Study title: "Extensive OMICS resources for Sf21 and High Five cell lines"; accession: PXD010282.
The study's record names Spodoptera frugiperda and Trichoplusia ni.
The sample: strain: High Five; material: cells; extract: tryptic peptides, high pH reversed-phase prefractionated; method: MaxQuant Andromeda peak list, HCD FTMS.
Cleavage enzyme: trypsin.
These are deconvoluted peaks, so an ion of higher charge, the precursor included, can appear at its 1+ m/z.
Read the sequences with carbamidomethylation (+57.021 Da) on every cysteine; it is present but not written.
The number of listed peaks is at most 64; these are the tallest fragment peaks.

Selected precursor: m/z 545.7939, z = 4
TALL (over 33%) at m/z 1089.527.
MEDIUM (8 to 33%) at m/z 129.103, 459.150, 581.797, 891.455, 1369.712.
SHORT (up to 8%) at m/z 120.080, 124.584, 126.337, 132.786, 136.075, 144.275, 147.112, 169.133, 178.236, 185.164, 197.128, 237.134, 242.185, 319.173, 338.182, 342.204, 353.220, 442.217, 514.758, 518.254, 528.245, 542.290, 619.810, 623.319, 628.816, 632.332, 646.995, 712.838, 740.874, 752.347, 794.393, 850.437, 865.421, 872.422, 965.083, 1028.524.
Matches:
- IKPVMNQIEVHPYLNQEK	firm
Mods: none; Theoretical neutral mass: 2179.1460 Da; Share of listed intensity explained: 34%; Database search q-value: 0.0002; Neutral mass: 2179.146 Da
Peak annotations: y7 = 891.455; y1-H2O = 129.103; y11 = 1369.712; y8++ = 514.758; y12-NH3++ = 740.874; y10++ = 628.816; y6 = 794.393; y16+++ = 646.995; y8 = 1028.524; y4 = 518.254; b6++ = 342.204; b2 = 242.185; imm Y = 136.075; y10-H2O++ = 619.810; y1 = 147.112